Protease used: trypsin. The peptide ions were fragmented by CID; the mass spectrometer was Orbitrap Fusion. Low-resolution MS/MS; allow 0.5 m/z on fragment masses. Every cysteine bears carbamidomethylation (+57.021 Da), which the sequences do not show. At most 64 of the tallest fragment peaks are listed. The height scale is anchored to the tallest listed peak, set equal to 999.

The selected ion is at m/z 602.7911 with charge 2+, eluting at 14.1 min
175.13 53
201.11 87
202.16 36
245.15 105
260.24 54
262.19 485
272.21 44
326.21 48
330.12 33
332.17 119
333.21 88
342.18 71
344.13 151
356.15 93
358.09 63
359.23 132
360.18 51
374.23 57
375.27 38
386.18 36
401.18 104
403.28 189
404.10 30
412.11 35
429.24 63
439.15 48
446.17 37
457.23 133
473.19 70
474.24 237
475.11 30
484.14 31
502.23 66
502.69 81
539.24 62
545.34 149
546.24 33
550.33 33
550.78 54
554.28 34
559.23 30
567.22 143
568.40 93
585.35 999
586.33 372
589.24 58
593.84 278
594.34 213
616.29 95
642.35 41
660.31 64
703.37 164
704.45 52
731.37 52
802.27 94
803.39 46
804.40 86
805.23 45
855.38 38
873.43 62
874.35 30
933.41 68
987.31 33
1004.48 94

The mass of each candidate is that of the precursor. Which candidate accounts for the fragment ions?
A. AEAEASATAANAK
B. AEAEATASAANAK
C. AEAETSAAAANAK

Answer: C (AEAETSAAAANAK). b and y ions matched in the spectrum: 16 for A, 15 for B and 21 for C.

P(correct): 99%
Peak annotations: 593.84 [p-H2O++], 474.24 [y5], 403.28 [y4], 703.37 [y8], 545.34 [y6], 567.22 [y12++], 457.23 [y5-NH3], 332.17 [y3], 401.18 [b4], 616.29 [y7], 1004.48 [y11], 802.27 [b9], 201.11 [b2], 804.40 [y9], 502.69 [y11++], 933.41 [y10], 502.23 [b5], 660.31 [b7], 873.43 [b10], 589.24 [b6], 731.37 [b8], 704.45 [y8 iso1], 803.39 [b9 iso1], 805.23 [y9 iso1], 272.21 [b3], 642.35 [b7-H2O], 855.38 [b10-H2O], 386.18 [y4-NH3], 546.24 [y6 iso1], 484.14 [b5-H2O], 874.35 [b10 iso1], 475.11 [y5 iso1], 404.10 [y4 iso1]